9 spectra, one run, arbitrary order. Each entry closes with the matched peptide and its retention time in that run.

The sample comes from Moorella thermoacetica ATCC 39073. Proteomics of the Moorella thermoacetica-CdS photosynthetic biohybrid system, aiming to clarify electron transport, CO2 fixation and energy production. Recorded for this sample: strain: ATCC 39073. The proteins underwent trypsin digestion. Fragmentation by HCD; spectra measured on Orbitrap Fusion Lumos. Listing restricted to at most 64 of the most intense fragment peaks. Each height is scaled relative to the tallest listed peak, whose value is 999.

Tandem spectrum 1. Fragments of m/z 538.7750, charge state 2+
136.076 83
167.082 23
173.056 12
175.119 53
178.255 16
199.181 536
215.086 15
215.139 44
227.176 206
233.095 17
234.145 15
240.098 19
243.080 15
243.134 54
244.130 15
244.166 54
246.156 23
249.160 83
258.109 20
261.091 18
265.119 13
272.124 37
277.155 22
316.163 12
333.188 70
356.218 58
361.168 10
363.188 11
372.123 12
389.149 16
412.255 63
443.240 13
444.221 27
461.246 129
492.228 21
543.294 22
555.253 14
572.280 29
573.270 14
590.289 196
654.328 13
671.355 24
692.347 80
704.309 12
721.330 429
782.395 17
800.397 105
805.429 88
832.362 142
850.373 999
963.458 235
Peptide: LLEMEQSAR
Match confidence: very strong, 99%
Ion assignments:
y7+ 850.373
a2+ 199.181
y6+ 721.330
y8+ 963.458
b2+ 227.176
y5+ 590.289
y7-H2O+ 832.362
y4+ 461.246
y3+ 333.188
b3+ 356.218
int LE 243.134
y1+ 175.119
int LE-CO 215.139
y5-H2O+ 572.280
y4-NH3+ 444.221
y2+ 246.156
int EQ 258.109
int EQ-H2O 240.098
int EM 261.091
int EM-CO 233.095
int MEQ 389.149
int EM-H2O 243.080
y4-H2O+ 443.240
y3-NH3+ 316.163
y6-NH3+ 704.309
y6++ 361.168
Recorded at 31.6 min

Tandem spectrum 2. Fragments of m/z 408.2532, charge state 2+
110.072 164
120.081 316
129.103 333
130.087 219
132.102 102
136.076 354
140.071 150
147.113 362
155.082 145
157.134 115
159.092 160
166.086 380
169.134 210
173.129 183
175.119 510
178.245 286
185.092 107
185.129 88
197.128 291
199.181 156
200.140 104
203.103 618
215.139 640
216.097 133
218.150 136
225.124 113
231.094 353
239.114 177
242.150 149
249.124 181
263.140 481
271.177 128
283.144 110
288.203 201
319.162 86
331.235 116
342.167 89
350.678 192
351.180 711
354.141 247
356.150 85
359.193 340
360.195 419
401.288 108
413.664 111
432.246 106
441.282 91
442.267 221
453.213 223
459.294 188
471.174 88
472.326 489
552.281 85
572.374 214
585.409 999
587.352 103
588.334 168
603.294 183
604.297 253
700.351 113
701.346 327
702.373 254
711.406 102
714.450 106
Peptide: TELAILR
Match confidence: very strong, 99%
Ion assignments:
y5+ 585.409
a2+ 203.103
y1+ 175.119
y4+ 472.326
y2+ 288.203
y2-NH3+ 271.177
y3+ 401.288
y6+ 714.450
Recorded at 46.7 min

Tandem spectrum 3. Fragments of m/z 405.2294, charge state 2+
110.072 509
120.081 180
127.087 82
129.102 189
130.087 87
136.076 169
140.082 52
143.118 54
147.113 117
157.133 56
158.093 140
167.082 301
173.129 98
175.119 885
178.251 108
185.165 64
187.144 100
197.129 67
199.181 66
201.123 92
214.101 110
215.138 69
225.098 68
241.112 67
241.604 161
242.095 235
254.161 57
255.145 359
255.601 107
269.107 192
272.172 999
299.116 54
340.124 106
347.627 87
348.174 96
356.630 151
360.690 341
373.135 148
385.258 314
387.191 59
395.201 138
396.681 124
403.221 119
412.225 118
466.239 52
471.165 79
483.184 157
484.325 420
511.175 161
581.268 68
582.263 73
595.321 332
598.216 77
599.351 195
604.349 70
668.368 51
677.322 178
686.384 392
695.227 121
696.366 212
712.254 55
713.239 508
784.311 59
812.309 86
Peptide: LTSLGYR
Match confidence: strong, 95%
Ion assignments:
y1+ 175.119
y5+ 595.321
y6+ 696.366
imm Y 136.076
y1-NH3+ 158.093
y3+ 395.201
a2+ 187.144
b2+ 215.138
b2-H2O+ 197.129
Looks chimeric with: QMMHSDVLPR, 3+, precursor 405.20. Ions: y2+ 272.172, y3+ 385.258, y4+ 484.325, y5+ 599.351, y6+ 686.384
Recorded at 27.0 min

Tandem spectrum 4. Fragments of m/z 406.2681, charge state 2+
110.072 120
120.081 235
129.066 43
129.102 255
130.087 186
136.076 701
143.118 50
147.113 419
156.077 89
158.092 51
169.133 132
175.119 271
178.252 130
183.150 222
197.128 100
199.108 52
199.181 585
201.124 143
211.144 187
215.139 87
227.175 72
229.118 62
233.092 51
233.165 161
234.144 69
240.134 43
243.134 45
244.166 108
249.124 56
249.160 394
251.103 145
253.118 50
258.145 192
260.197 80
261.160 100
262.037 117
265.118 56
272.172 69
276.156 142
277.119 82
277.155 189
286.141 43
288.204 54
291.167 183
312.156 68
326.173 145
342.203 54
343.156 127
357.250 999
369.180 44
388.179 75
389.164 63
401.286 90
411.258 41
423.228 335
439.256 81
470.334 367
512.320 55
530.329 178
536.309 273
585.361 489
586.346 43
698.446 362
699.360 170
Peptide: IIDLPIK
Match confidence: very strong, 99%
Ion assignments:
y3+ 357.250
a2+ 199.181
y5+ 585.361
y1+ 147.113
y4+ 470.334
y6+ 698.446
y1-H2O+ 129.102
y1-NH3+ 130.087
int DLP 326.173
int IDLP 439.256
y2+ 260.197
b2+ 227.175
b3+ 342.203
Recorded at 56.6 min

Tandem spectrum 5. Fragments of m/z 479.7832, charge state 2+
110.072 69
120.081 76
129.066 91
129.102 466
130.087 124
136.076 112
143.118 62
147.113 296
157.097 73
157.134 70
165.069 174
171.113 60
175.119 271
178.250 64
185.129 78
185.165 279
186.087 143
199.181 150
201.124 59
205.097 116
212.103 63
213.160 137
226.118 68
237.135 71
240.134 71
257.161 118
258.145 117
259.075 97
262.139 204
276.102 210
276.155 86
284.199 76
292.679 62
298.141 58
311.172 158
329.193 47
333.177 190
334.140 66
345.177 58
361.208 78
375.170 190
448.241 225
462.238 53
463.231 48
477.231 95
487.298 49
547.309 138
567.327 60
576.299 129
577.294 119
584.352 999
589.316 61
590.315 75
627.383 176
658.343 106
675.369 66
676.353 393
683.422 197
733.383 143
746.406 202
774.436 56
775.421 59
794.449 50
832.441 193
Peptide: VLAVVDQSK
Match confidence: very strong, 99%
Ion assignments:
y1-H2O+ 129.102
y1+ 147.113
a2+ 185.165
y7+ 746.406
b2+ 213.160
y5+ 576.299
y1-NH3+ 130.087
y6-NH3+ 658.343
y4+ 477.231
b3+ 284.199
y6+ 675.369
y3-NH3+ 345.177
b8-H2O+ 794.449
Looks chimeric with: GAGVEVSVDK, 2+, precursor 480.75. Ions: b2+ 129.066, b3+ 186.087, y2+ 262.139, y3+ 361.208, y4+ 448.241, y5+ 547.309, y6+ 676.353, y7+ 775.421, y8+ 832.441
Recorded at 23.0 min

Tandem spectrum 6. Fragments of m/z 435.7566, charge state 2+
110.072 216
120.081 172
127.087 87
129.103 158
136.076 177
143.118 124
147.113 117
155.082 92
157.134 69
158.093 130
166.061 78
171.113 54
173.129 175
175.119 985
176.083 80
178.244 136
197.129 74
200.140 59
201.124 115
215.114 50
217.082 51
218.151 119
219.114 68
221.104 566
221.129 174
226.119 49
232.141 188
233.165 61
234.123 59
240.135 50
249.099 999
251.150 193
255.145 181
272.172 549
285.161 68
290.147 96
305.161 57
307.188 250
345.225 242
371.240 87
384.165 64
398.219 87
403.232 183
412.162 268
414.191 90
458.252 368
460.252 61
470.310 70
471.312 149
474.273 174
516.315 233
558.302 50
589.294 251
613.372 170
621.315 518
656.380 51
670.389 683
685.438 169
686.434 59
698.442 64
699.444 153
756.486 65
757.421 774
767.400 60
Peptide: LSGPLLDR
Match confidence: very strong, 99%
Ion assignments:
y1+ 175.119
y7+ 757.421
y6+ 670.389
y5++ 307.188
y4+ 516.315
y3+ 403.232
a2+ 173.129
y5+ 613.372
y1-NH3+ 158.093
b2+ 201.124
y2+ 290.147
b3-H2O+ 240.135
Recorded at 38.9 min

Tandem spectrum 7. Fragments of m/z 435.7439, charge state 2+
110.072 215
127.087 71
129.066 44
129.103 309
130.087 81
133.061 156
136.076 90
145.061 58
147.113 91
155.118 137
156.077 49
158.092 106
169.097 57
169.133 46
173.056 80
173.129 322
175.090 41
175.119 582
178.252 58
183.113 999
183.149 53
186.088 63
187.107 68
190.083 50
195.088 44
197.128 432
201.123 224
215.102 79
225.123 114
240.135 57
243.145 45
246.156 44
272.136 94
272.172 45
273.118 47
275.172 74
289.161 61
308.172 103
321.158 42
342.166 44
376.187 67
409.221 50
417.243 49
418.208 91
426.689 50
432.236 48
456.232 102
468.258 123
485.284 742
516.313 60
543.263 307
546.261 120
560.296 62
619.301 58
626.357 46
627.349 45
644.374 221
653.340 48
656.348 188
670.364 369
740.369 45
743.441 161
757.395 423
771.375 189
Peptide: LSGQPVNR
Match confidence: very strong, 99%
Ion assignments:
b2-H2O+ 183.113
y4+ 485.284
y1+ 175.119
int PV 197.128
y7+ 757.395
y6+ 670.364
a2+ 173.129
b2+ 201.123
y4-NH3+ 468.258
y1-NH3+ 158.092
y2-NH3+ 272.136
int GQ 186.088
y2+ 289.161
int SG 145.061
b3-H2O+ 240.135
y6-NH3+ 653.340
int SGQ 273.118
int PV-CO 169.133
y7-NH3+ 740.369
y4++ 243.145
Looks chimeric with: VDLSSGHR, 2+, precursor 435.73. Ions: b2+ 215.102, y4+ 456.232, y5+ 543.263, y6+ 656.348, y7+ 771.375
Recorded at 11.4 min

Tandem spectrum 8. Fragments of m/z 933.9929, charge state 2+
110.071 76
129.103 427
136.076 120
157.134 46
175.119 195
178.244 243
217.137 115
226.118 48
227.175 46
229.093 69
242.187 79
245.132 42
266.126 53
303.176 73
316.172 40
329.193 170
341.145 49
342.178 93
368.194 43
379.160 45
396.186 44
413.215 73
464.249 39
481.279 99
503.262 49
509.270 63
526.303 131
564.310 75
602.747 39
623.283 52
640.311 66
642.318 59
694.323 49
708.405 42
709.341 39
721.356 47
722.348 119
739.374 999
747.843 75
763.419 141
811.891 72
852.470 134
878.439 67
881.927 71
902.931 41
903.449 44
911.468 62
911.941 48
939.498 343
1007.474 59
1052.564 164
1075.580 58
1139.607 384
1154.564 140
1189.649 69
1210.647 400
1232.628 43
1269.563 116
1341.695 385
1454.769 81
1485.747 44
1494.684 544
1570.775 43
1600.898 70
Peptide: ALNNLMASLSLPPSEGPR
Match confidence: very strong, 99%
Ion assignments:
y7+ 739.374
y12+ 1210.647
y13+ 1341.695
y11+ 1139.607
y9+ 939.498
y1+ 175.119
y3+ 329.193
y10+ 1052.564
y8+ 852.470
b5+ 526.303
y7-NH3+ 722.348
int LM-CO 217.137
int LNN 342.178
y14+ 1454.769
b4+ 413.215
int NN 229.093
b6-NH3+ 640.311
b5-NH3+ 509.270
b9-NH3+ 911.468
y6+ 642.318
y7-H2O+ 721.356
a2+ 157.134
b4-NH3+ 396.186
int LM 245.132
Recorded at 92.6 min

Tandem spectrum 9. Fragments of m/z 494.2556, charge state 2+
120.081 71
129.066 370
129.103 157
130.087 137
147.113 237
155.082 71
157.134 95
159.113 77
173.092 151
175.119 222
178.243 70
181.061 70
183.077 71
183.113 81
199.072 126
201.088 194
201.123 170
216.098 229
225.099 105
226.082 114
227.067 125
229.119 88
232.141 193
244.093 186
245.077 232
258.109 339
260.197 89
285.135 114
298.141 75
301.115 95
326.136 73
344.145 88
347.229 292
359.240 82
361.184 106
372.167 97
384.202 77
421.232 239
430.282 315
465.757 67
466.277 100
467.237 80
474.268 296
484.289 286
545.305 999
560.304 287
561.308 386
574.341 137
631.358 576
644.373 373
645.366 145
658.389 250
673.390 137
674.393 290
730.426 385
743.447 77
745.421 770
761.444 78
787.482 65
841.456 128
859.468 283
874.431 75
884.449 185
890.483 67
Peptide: EDVVALEGR
Match confidence: strong, 90%
Ion assignments:
y5+ 545.305
y6+ 644.373
y4+ 474.268
b2+ 245.077
y1+ 175.119
y2+ 232.141
b2-H2O+ 227.067
y3+ 361.184
b3+ 344.145
y7+ 743.447
b3-H2O+ 326.136
Recorded at 35.4 min